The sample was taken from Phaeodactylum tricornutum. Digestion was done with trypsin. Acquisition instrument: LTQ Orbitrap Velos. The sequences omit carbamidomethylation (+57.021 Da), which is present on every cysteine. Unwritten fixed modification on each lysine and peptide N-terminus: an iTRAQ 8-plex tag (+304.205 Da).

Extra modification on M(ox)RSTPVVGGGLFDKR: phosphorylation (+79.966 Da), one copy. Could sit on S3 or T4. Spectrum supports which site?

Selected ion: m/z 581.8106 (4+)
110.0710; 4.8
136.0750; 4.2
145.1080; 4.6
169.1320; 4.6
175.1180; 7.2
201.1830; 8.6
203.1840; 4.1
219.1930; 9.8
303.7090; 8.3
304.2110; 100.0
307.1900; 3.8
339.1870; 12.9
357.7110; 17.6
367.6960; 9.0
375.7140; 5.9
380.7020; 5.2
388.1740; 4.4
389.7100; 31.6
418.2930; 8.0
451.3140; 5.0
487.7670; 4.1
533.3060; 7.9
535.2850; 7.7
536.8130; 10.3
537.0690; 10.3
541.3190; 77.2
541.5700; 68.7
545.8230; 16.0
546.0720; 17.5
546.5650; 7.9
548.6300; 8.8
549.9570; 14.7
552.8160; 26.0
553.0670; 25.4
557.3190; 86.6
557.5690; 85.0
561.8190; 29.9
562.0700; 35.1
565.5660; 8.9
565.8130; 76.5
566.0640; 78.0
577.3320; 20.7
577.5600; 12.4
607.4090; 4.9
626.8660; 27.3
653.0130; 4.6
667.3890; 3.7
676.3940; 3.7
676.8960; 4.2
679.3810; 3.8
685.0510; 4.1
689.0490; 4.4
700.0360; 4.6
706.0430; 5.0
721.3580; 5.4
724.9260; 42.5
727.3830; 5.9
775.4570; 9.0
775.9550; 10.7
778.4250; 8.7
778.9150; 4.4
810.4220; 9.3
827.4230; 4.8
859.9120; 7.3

Checked against b3²⁺ at 388.1740 and y12²⁺ at 775.4570: S3 fits, no fit for T4. The answer is S3, corresponding to M(ox)RS(ph)TPVVGGGLFDKR.

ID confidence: very likely, 90%
Other candidates: M(ox)RST(ph)PVVGGGLFDKR, long shot, 10%
Assigned peaks for the leading candidate:
y1: 175.12
y2²⁺: 304.21
b3-H3PO4²⁺: 339.19
b3²⁺: 388.17
b4-H3PO4²⁺: 389.71
b6-H3PO4²⁺: 487.77
parent-H3PO4⁴⁺: 557.32
parent-H3PO4⁴⁺ iso1: 557.57
b8-H3PO4²⁺: 565.81
y8²⁺: 577.33
parent-NH3⁴⁺: 577.56
y2: 607.41
y9²⁺: 626.87
y10-H2O²⁺: 667.39
y10²⁺: 676.39
y10²⁺ iso1: 676.90
b11-H3PO4²⁺: 679.38
y11²⁺: 724.93
y12²⁺: 775.46
y12²⁺ iso1: 775.96
b13-H3PO4²⁺: 810.42